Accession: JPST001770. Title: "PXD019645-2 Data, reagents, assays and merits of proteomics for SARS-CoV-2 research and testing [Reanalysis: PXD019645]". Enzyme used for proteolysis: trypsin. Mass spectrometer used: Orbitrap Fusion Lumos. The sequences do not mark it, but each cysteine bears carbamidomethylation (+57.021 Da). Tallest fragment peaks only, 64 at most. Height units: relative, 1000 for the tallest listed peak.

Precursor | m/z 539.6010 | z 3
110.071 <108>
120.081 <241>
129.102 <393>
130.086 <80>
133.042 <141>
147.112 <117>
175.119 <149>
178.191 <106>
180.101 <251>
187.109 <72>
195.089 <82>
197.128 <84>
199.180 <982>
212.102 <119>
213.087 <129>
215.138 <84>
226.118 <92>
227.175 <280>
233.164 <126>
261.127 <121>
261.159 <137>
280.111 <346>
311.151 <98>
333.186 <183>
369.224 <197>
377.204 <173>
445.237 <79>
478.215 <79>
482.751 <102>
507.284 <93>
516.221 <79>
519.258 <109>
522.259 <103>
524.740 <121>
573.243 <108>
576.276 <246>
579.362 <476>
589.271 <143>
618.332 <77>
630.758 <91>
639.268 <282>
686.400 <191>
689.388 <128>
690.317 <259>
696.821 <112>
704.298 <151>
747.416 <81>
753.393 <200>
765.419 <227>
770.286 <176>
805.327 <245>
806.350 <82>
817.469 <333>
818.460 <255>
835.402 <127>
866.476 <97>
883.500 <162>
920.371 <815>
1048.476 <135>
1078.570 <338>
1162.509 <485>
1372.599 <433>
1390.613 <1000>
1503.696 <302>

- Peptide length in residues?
  Number of residues: 15.

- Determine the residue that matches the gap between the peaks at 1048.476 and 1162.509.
  The residue mass of asparagine (N) is 114.043, which matches the gap of 114.033.

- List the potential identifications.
  1. LLLDNKDDNGGEASR | near certain

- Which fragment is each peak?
  175.119: y1
333.186: y3
519.258: y5
576.276: y6
690.317: y7
920.371: y9
1048.476: y10
524.740: y10(2+)
1162.509: y11
639.268: y12(2+)
1390.613: y13
1503.696: y14
227.175: b2
516.221: y10-NH3(2+)
573.243: y11-NH3(2+)
630.758: y12-NH3(2+)
1372.599: y13-H2O
199.180: a2

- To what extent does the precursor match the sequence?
  Compared with the calculated m/z (539.6007), the error amounts to +0.6 ppm.